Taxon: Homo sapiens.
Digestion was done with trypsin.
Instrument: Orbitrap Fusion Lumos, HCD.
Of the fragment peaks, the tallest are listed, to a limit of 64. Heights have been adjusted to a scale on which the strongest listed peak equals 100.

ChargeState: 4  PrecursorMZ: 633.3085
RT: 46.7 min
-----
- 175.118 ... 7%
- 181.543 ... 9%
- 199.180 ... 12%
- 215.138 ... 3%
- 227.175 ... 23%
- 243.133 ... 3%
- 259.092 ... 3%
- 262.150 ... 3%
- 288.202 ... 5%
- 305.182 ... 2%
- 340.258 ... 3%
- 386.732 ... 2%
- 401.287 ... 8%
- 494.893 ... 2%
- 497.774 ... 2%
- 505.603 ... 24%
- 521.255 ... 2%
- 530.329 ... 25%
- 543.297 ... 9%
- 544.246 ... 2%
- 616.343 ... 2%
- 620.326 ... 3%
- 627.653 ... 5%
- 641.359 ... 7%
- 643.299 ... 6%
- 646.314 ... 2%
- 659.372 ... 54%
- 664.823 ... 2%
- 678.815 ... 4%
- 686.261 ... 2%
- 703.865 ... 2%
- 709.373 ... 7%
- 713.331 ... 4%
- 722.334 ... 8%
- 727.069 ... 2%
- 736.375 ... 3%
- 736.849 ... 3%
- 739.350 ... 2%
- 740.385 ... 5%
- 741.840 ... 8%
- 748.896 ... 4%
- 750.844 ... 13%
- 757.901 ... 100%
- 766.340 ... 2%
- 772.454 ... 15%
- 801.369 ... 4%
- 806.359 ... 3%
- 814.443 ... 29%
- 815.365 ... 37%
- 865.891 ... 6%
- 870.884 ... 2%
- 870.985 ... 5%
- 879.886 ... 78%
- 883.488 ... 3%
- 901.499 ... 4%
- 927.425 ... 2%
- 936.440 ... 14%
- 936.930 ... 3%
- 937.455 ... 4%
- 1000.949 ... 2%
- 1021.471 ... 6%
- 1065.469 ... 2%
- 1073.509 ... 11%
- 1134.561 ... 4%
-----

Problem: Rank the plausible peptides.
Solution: {"HRDEVVAEHPDASGEEIEELLR": "99%"}

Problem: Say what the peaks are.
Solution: y1 (175.118), LL-CO internal (199.180), EI-CO internal (215.138), LL internal (227.175), EI internal (243.133), EE internal (259.092), y2 (288.202), y6(2+) (386.732), y3 (401.287), y4 (530.329), y5-H2O (641.359), b11(2+) (643.299), y5 (659.372), b12(2+) (678.815), b13-H2O(2+) (713.331), b13(2+) (722.334), b6 (736.375), b14-H2O(2+) (741.840), b14(2+) (750.844), y6 (772.454), b15-H2O(2+) (806.359), b15(2+) (815.365), b16-H2O(2+) (870.884), b16(2+) (879.886), y7-H2O (883.488), y7 (901.499), b17-H2O(2+) (927.425), b18(2+) (1000.949), b19(2+) (1065.469), b9 (1073.509)

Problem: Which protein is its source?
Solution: Histone-lysine N-methyltransferase NSD2 (NSD2, O96028), residues 467 to 488.

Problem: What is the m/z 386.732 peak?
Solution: That peak, m/z 386.732, is y6(2+): the last 6 residues (IEELLR), charge 2+.